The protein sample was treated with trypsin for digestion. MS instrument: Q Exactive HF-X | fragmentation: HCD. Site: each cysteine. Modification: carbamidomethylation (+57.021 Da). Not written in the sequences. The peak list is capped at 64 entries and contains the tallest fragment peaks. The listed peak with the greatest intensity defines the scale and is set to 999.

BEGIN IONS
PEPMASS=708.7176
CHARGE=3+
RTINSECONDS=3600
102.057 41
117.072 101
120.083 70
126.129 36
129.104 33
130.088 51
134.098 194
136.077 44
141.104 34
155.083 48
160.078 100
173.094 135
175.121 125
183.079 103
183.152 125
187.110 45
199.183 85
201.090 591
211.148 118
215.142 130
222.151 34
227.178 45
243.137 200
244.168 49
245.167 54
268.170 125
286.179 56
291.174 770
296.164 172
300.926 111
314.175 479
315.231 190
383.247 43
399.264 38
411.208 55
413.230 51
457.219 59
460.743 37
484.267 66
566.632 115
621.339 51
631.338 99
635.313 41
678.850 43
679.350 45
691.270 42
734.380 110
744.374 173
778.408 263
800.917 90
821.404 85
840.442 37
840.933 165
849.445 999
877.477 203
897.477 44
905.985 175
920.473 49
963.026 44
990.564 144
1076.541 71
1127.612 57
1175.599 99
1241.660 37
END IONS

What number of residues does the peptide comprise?
18 residues in total.

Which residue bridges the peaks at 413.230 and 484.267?
A gap of 71.037 fits alanine (A), residue mass 71.037.

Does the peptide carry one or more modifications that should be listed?
No reportable modification.

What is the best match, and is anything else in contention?
EAILPLMDNHLVFFATHR
Chance of being right: 0.99

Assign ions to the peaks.
102.057 (a1), 120.083 (immonium F), 173.094 (a2), 175.121 (y1), 183.079 (b2-H2O), 183.152 (internal LP-CO), 199.183 (internal IL-CO), 201.090 (b2), 211.148 (internal LP), 227.178 (internal IL), 286.179 (a3), 296.164 (b3-H2O), 314.175 (b3), 413.230 (y3), 457.219 (internal PLMD), 484.267 (y4), 621.339 (y10++), 631.338 (y5), 678.850 (y11++), 679.350 (y11++ isotope), 744.374 (y12++), 778.408 (y6), 800.917 (y13++), 840.442 (y14-H2O++), 840.933 (y14-NH3++), 849.445 (y14++), 877.477 (y7), 897.477 (y15-NH3++), 905.985 (y15++), 990.564 (y8), 1241.660 (y10)